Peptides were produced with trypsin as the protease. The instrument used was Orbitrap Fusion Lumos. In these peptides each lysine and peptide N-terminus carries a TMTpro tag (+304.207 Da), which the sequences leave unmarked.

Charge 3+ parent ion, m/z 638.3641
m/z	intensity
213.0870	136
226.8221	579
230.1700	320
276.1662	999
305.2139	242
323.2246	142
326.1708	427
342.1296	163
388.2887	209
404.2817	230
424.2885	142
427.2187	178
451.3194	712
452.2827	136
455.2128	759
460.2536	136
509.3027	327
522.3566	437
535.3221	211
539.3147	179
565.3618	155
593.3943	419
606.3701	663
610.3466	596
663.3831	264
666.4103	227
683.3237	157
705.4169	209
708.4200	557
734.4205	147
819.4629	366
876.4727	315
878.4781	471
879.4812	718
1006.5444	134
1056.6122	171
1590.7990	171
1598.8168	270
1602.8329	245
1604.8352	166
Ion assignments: [(451.3194, "y(1)"), (565.3618, "y(2)"), (666.4103, "y(3)"), (404.2817, "b(1)"), (535.3221, "b(2)"), (663.3831, "b(3)"), (734.4205, "b(4)"), (305.2139, "intact tag")]
Possible identities:
1) VMQAQGSQLTNK [0.99]
Modified residues: only the fixed ones
Monoisotopic mass: 1912.0697 Da
Intensity explained: 17%
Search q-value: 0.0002
Order not shown by the fragments: Q5-L9